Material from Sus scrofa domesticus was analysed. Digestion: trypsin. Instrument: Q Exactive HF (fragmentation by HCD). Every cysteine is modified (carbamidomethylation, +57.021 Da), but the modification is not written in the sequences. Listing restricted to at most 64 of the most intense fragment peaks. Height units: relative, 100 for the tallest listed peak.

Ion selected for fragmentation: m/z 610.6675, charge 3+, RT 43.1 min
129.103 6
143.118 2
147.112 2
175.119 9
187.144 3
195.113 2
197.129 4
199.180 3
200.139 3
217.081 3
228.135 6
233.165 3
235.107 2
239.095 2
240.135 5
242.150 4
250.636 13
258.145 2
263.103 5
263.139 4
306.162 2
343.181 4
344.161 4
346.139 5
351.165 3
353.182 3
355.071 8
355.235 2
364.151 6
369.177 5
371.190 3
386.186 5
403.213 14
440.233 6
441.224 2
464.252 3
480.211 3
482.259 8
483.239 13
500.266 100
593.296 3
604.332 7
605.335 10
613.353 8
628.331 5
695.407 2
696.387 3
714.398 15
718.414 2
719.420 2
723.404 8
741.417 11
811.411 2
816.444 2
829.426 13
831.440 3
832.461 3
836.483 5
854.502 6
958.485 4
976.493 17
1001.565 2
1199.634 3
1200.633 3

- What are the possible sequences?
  {"EKELQIIFDTLPPMR": "very high, 99%"}

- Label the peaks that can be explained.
  m/z 175.119: y1
m/z 195.113: internal PP
m/z 217.081: internal DT
m/z 235.107: internal FD-CO
m/z 240.135: b2-H2O
m/z 242.150: internal LQ
m/z 250.636: b4++
m/z 258.145: b2
m/z 263.103: internal FD
m/z 306.162: y2
m/z 346.139: internal FDT-H2O
m/z 355.235: internal LQI
m/z 364.151: internal FDT
m/z 369.177: b3-H2O
m/z 386.186: y3-NH3
m/z 403.213: y3
m/z 482.259: b4-H2O
m/z 500.266: b4
m/z 613.353: y5
m/z 628.331: b5
m/z 696.387: y6-H2O
m/z 714.398: y6
m/z 723.404: b6-H2O
m/z 741.417: b6
m/z 811.411: y7-H2O
m/z 829.426: y7
m/z 836.483: b7-H2O
m/z 854.502: b7
m/z 958.485: y8-H2O
m/z 976.493: y8
m/z 1001.565: b8
m/z 1199.634: b10-H2O
m/z 1200.633: b10-H2O isotope

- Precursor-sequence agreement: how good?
  The deviation from the calculated m/z of 610.6658 is +2.7 ppm.

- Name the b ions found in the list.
  b2, b4, b5, b6, b7 and b8.

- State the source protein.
  Dystrophin (DMD, Q5GN48), residues 925 to 939; number of other genes with the same peptide: 7.